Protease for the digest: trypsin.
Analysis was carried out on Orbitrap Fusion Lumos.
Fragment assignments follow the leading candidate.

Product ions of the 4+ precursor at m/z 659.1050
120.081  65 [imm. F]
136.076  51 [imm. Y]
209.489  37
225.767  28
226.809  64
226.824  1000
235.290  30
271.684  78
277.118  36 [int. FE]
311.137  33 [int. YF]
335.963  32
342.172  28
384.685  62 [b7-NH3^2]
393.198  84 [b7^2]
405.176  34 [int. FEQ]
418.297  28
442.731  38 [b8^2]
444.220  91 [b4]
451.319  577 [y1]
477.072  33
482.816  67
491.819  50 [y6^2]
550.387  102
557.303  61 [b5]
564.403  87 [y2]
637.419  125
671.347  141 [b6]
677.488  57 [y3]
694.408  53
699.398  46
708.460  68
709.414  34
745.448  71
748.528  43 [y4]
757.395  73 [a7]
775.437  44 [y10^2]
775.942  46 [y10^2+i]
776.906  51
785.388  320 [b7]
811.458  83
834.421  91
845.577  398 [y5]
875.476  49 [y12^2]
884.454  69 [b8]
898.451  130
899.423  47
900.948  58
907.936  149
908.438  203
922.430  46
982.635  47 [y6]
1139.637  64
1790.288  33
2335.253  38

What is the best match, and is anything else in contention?
TRDAINNVEAYFEQHPALLK(+304.21)
Posterior probability: 0.99

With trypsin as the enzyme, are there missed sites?
Cleavage did not occur after R2; the total is 1.

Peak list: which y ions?
y1, y2, y3, y4, y5, y6, y10 and y12.

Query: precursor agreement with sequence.
Calculated m/z 659.1056 implies an error of -0.9 ppm.